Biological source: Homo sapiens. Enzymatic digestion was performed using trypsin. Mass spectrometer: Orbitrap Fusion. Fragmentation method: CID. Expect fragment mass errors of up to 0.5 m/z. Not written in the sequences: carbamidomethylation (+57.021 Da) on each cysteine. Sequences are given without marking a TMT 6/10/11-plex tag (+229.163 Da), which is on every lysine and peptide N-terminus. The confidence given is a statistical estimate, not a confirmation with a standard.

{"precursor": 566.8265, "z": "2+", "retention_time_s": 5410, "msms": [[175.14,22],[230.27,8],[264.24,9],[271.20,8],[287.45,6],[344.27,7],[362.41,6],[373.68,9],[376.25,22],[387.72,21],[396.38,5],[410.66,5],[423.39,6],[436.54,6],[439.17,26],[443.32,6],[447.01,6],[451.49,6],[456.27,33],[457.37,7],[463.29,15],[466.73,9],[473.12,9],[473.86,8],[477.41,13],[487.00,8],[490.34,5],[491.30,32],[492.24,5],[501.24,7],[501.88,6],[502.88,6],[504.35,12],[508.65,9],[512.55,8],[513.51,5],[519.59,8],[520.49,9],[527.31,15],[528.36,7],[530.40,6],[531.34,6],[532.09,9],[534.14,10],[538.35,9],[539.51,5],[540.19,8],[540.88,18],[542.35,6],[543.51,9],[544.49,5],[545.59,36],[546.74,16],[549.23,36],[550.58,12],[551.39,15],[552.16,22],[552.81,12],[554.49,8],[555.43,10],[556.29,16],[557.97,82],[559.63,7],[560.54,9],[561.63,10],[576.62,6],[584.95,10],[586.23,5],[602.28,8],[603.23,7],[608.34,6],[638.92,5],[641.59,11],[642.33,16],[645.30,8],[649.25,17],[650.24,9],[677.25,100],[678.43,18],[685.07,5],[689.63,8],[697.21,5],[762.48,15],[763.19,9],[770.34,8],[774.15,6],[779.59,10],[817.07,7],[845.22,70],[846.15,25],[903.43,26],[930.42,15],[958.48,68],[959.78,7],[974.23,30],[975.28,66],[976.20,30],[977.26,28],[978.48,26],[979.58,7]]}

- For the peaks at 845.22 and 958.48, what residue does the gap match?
  They sit 113.26 apart, and that matches leucine or isoleucine (L/I) (residue mass 113.08).

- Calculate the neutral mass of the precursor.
  It comes to 1131.638 Da, via (m/z − 1.00728) × 2.

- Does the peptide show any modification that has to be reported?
  Negative.

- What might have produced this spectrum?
  GGFWPALR (very strong)

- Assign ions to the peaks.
  175.14 y1; 456.27 y4; 642.33 y5; 344.27 b2; 491.30 b3; 677.25 b4; 845.22 b6; 958.48 b7; 271.20 y2-NH3; 473.12 b3-H2O; 463.29 a3; 557.97 p-H2O 2+; 457.37 y4 isotope; 492.24 b3 isotope; 678.43 b4 isotope; 846.15 b6 isotope

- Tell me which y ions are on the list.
  y1, y4 and y5.

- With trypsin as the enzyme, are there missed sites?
  No.